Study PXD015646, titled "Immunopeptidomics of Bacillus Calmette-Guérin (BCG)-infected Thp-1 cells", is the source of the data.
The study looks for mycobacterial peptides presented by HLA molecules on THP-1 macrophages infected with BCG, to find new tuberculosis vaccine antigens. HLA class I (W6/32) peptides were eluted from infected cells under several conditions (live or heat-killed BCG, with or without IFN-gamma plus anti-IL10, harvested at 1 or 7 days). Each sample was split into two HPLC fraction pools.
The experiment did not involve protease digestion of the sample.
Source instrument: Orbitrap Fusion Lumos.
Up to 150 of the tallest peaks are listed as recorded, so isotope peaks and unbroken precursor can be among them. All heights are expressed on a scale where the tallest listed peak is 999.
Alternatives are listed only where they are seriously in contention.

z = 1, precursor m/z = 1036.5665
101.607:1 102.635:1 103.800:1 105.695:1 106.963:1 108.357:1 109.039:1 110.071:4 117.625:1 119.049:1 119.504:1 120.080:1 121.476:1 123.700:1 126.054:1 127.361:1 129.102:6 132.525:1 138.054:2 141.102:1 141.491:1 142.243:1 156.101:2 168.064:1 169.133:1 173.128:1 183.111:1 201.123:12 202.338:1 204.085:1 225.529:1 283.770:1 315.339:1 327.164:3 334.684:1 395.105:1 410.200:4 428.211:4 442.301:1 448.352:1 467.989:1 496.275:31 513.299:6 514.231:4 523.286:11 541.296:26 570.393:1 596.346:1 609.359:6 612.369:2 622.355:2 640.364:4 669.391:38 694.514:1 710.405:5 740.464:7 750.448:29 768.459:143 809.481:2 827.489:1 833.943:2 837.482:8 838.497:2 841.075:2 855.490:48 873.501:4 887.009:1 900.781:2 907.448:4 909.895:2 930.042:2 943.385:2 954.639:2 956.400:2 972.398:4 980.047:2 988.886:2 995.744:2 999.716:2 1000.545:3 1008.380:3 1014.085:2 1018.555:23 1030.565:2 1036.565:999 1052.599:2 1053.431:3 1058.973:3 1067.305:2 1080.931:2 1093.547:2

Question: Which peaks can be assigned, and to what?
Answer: {"496.28": "y4", "609.36": "y5 +I", "710.41": "y6 +T", "838.50": "y7 +K", "327.16": "b3 +[Gln->pyro-Glu]-QSK", "428.21": "b4 +T", "541.30": "b5 +I", "669.39": "b6 +K", "768.46": "b7 +V", "855.49": "b8 +S", "410.20": "b4-H2O", "523.29": "b5-H2O", "750.45": "b7-H2O", "837.48": "b8-H2O", "513.30": "a5", "740.46": "a7", "1018.56": "p-H2O", "1036.57": "p", "442.30": "int(TIKV)"}

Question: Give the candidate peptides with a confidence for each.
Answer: {"[Gln->pyro-Glu]-QSKTIKVSY": 0.99}

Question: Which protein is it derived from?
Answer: ELAV-like protein 1 (ELAVL1, Q15717, Homo sapiens), residues 87 to 95.

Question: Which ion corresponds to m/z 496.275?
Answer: Ion: y4. m/z: 496.275. Corresponds to the last 4 residues (KVSY), charge 1+.

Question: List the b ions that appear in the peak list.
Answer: b3, b4, b5, b6, b7 and b8.